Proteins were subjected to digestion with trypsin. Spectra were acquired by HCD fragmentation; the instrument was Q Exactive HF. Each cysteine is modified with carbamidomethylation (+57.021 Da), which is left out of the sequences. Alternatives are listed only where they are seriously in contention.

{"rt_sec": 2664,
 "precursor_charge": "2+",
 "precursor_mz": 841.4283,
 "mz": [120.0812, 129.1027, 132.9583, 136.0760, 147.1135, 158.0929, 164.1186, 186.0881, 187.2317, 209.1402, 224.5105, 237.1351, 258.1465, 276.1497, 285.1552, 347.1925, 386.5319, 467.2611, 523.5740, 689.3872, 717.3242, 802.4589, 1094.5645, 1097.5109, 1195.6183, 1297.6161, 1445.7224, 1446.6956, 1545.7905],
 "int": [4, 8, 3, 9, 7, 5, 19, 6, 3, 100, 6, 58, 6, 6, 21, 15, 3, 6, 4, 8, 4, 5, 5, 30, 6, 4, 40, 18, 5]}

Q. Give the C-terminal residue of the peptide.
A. K, lysine.

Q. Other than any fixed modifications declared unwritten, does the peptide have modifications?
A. Modifications to report: none.

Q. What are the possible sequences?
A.
1) HVSYTEYLTQLAEK, secure

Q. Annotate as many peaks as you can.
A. {"y1-H2O": 129.1027, "imm. Y": 136.0760, "y1": 147.1135, "a2": 209.1402, "b2": 237.1351, "y2-H2O": 258.1465, "y3": 347.1925, "y6": 689.3872, "b6": 717.3242, "y7": 802.4589, "y9": 1094.5645, "y10": 1195.6183, "y12": 1445.7224}

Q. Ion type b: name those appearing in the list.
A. b2 and b6.

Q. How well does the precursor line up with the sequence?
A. Theoretical m/z = 841.4252, thus error = +3.7 ppm.